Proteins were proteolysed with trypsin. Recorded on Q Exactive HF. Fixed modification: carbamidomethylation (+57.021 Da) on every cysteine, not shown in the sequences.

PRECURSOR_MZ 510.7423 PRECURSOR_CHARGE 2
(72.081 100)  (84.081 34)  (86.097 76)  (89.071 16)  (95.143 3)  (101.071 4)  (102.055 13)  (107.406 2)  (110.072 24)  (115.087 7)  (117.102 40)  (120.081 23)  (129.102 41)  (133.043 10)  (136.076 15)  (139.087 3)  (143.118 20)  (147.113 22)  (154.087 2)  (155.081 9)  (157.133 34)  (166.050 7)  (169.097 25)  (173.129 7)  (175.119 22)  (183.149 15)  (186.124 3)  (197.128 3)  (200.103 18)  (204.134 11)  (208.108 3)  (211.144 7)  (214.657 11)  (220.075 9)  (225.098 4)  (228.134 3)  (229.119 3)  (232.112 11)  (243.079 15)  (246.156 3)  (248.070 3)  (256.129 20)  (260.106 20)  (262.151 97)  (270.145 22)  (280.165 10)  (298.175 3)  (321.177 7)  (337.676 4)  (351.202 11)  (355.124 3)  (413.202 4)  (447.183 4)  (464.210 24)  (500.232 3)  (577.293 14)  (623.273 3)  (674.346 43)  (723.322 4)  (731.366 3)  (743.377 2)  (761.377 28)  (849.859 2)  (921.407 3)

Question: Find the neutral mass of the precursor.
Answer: Mass (neutral) 1019.470 Da, computed as (m/z − 1.00728) × 2.

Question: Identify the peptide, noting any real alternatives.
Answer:
#1 VCSPISDSR, probability 99%

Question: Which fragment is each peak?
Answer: {"72.081": "Imm-V", "86.097": "Imm-L/I", "133.043": "Imm-C(cam)", "175.119": "y1+", "183.149": "int PI-CO", "211.144": "int PI", "220.075": "int CS-CO", "232.112": "a2+", "248.070": "int CS", "260.106": "b2+", "262.151": "y2+", "280.165": "int SPI-H2O", "298.175": "int SPI", "337.676": "y6++", "413.202": "int PISD", "447.183": "y4-NH3+", "464.210": "y4+", "500.232": "int PISDS", "577.293": "y5+", "674.346": "y6+", "761.377": "y7+", "921.407": "y8+"}

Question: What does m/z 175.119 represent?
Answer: The m/z 175.119 peak is y1+, meaning the last residue (R), charge 1+.

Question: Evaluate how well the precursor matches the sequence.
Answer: Calc. m/z 510.7426, error -0.5 ppm.